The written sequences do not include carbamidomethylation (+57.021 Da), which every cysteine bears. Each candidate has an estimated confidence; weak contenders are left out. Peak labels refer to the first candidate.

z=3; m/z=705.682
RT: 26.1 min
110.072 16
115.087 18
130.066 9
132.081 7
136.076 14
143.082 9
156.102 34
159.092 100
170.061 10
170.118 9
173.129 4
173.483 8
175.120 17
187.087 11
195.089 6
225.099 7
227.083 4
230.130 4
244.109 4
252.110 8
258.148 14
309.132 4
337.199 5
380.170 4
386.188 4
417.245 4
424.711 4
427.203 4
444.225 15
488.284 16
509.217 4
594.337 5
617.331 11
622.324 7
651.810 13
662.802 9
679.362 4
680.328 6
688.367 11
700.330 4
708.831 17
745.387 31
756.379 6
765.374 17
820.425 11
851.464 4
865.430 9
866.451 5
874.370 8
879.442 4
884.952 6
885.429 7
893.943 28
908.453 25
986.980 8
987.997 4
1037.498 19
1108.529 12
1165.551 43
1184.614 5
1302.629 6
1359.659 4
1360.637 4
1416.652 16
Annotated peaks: 110.07 -> imm. H; 115.09 -> a2; 136.08 -> imm. Y; 143.08 -> b2; 159.09 -> imm. W; 175.12 -> y1; 195.09 -> internal GH; 244.11 -> internal WG; 252.11 -> internal GGH; 258.15 -> internal GK(+72.02); 309.13 -> internal GGHG; 386.19 -> b4; 417.25 -> y3; 444.23 -> internal WGK(+72.02); 488.28 -> y4; 617.33 -> y5; 651.81 -> y12++; 680.33 -> y13++; 688.37 -> y6; 708.83 -> y14++; 745.39 -> y7; 756.38 -> y15-H2O++; 765.37 -> y15++; 865.43 -> y16++; 885.43 -> y17-NH3++; 893.94 -> y17++; 908.45 -> y8; 986.98 -> y18++; 1037.50 -> y9; 1108.53 -> y10; 1165.55 -> y11; 1302.63 -> y12; 1416.65 -> y14
Peptide: AAWGK(+72.02)IGGHGAEYGAEALER (probable, 90%)
Modified residues: lactylation on K5
Chemical formula: C93H139N27O30
Intensity explained: 72%

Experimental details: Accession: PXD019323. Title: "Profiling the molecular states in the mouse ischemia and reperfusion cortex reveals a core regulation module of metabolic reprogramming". In terms of species, the sample is from Mus musculus. Proteins were proteolysed with trypsin. Fragmentation: HCD; instrument: Q Exactive Plus.